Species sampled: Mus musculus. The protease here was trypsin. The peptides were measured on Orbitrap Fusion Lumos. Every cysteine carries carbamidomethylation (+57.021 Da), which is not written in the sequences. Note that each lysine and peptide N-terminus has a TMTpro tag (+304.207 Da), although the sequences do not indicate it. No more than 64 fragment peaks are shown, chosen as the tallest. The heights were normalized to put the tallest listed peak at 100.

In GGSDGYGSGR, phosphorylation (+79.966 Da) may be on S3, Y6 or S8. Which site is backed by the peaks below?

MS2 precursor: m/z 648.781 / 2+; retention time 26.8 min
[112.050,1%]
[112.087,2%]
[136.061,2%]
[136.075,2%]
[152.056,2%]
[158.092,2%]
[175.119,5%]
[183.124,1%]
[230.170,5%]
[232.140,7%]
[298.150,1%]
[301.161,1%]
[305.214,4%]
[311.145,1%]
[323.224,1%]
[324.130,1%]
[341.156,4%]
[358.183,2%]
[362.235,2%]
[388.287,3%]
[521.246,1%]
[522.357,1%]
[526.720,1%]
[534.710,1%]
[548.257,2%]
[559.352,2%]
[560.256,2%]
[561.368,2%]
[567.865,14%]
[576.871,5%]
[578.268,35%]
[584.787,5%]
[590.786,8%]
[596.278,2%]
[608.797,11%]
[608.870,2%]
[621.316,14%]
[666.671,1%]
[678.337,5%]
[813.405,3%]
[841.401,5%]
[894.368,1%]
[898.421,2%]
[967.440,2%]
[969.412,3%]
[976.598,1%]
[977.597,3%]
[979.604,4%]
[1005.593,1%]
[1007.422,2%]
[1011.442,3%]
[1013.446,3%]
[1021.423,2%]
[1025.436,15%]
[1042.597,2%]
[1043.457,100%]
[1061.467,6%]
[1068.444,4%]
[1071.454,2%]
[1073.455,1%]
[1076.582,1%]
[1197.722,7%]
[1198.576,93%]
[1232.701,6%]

Take b(6) at 841.401 and b(7) at 898.421: this evidence fits S8 and not Y6. When tested against b(4) at 621.316, b(5) at 678.337 and b(6) at 841.401, the placement at S8 holds and the placement at S3 does not. The site is S8, that is, GGSDGYGS[+79.9663]GR.

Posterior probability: 99%
Identified fragments:
- y(6)-H3PO4, 578.268
- b(4), 621.316
- y(2), 232.140
- y(1), 175.119
- b(5), 678.337
- b(6), 841.401
- intact tag, 305.214
- a(6), 813.405
- y(1)-NH3, 158.092
- b(7), 898.421
- imm(R-NH3), 112.087
- b(8)-H3PO4, 967.440
- imm(Y), 136.075
- y(4)-H3PO4, 358.183
- b(1), 362.235
- y(5)-H3PO4, 521.246
- y(3)-H3PO4, 301.161